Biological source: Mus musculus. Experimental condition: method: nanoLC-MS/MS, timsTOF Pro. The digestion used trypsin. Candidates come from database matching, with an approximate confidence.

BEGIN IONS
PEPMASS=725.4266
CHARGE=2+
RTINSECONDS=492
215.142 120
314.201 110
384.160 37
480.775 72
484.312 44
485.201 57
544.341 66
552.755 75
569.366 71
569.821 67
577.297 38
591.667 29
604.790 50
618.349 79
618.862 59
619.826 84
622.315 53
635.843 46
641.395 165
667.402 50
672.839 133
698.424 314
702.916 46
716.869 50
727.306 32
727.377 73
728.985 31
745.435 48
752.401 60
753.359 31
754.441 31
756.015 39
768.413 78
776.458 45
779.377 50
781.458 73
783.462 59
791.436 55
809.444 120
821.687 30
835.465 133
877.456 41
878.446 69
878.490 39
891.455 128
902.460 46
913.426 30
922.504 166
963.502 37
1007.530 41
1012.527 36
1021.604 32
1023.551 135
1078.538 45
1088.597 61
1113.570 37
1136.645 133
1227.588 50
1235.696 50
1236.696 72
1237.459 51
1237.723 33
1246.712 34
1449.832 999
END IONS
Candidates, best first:
* TIVITSH[+57.0215]PGQIVK (0.75)
* something unlisted (0.25)
Neutral mass: 1448.839 Da
Annotated peaks:
544.341 → y5
641.395 → y6
835.465 → y7
922.504 → y8
1023.551 → y9
1136.645 → y10
1235.696 → y11
618.349 → y11++
215.142 → b2
314.201 → b3
809.444 → b7
963.502 → b9
791.436 → b7-H2O
1449.832 → precursor
1236.696 → y11 isotope